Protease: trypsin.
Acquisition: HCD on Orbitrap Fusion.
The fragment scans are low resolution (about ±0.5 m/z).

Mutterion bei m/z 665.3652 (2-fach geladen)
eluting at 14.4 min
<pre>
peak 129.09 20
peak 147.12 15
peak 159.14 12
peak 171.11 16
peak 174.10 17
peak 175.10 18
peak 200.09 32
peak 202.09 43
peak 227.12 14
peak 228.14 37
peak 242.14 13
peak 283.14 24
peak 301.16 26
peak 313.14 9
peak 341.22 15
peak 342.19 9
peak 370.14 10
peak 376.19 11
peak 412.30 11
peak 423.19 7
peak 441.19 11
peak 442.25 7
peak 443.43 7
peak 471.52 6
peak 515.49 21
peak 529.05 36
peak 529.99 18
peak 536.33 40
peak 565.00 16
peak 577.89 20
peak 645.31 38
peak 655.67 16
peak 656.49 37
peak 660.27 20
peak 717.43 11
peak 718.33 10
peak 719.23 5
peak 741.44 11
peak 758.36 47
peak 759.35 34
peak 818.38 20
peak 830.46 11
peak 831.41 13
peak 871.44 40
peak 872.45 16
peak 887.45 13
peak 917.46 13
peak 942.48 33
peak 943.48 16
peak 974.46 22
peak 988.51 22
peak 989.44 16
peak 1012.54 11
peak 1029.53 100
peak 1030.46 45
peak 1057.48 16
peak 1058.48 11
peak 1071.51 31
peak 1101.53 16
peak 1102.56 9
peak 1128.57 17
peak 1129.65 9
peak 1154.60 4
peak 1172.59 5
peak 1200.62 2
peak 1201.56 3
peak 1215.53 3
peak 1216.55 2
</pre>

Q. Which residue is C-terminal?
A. Lysine, K.

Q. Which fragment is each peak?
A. y1 at 147.12; y5 at 645.31; y6 at 758.36; y7 at 871.44; y8 at 942.48; y9 at 1029.53; y9²⁺ at 515.49; y10 at 1128.57; y10²⁺ at 565.00; y11 at 1215.53; b2 at 202.09; b3 at 301.16; y1-H2O at 129.09; y9-NH3 at 1012.54; b3-H2O at 283.14; b4-H2O at 370.14; b5-H2O at 441.19; a2 at 174.10; precursor-H2O²⁺ at 656.49; y7 iso1 at 872.45; y8 iso1 at 943.48; y9 iso1 at 1030.46; y10 iso1 at 1129.65; y11 iso1 at 1216.55

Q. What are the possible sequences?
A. NSVSALINNNRK
Match probability: 0.99